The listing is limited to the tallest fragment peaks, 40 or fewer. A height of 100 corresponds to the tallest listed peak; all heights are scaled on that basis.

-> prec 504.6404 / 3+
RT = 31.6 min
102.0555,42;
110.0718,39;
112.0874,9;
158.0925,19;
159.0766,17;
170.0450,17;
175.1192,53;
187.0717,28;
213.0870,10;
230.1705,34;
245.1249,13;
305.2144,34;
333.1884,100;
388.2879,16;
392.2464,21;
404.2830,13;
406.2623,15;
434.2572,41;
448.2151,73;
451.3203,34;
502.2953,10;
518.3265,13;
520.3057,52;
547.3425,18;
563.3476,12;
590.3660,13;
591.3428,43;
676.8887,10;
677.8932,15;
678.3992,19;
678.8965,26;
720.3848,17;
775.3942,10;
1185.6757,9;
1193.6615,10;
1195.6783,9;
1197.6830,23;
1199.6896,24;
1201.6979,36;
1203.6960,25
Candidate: [+304.2071]-K[+304.2071]LVDDASR (0.99)
Formula: C53[13C]14H116N14[15N]4O20 | Precursor error: +1.9 ppm | Share of listed intensity explained: 32% | Bond coverage: 4 of 7 | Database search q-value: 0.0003 | Observed mass: 1510.899 Da | Order not shown by the fragments: L2-D4, A6-S7
Fragment matches: 112.0874 R-NH3 immonium, 158.0925 y1-NH3, 175.1192 y1, 245.1249 y2-NH3, 305.2144 tag ion, 333.1884 y3, 448.2151 y4, 590.3660 b5 2+, 775.3942 y7

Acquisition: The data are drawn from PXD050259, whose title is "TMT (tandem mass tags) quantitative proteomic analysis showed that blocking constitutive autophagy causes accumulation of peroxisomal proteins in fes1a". The sample material stems from Arabidopsis thaliana. Nine-day-old seedlings were lysed in SDT buffer, digested with trypsin by FASP, and 100 µg peptides per sample were TMT-labelled. The pooled peptides were fractionated and analysed by LC-MS/MS on a Q Exactive HF. Sample details: material: seedlings; medium: MS solid medium. The digest was prepared with trypsin. Precursors were fragmented using HCD; instrument: Q Exactive HF.